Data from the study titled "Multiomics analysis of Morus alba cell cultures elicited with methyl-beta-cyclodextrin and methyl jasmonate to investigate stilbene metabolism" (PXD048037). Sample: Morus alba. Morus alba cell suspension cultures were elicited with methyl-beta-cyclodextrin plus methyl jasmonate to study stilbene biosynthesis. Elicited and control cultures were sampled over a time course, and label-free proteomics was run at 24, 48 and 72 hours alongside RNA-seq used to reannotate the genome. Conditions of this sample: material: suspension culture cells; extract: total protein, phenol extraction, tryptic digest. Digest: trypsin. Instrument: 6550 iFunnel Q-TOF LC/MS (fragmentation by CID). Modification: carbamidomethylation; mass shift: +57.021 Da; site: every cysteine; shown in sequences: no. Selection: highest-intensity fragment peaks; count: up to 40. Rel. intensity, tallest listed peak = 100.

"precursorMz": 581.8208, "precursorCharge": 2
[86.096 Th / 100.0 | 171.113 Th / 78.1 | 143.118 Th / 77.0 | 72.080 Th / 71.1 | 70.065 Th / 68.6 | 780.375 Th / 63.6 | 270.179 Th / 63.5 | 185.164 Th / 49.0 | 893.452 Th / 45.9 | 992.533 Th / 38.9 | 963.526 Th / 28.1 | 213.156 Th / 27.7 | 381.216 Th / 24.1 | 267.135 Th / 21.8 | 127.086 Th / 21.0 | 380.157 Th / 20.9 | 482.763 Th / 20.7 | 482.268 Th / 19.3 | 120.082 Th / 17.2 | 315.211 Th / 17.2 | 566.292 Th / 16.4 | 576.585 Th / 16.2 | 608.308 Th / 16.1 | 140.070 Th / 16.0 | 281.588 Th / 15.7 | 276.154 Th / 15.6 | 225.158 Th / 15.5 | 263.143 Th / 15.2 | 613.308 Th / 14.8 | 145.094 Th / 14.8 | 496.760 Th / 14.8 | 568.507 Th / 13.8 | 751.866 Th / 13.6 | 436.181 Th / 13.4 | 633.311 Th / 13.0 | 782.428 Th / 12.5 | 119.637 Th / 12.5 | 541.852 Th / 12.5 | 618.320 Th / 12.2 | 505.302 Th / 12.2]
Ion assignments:
276.154	y2 +EK
633.311	y5 +DEI
780.375	y6 +F
893.452	y7 +L
992.533	y8 +V
496.760	y8²⁺
171.113	b2 +AV
270.179	b3 +V
143.118	a2
72.080	immonium V
86.096	immonium L/I
120.082	immonium F
Putative peptide: AVVLFDEIEK
Estimated probability: 0.99
PTMs: none
Calculated monoisotopic mass: 1161.6281 Da
Explained intensity: 52%
Backbone bonds with an ion: 5 of 9
Protein: Chaperone protein (L484_013650, W9QX74)
Location: 772-781
Specificity: one end was not made by the enzyme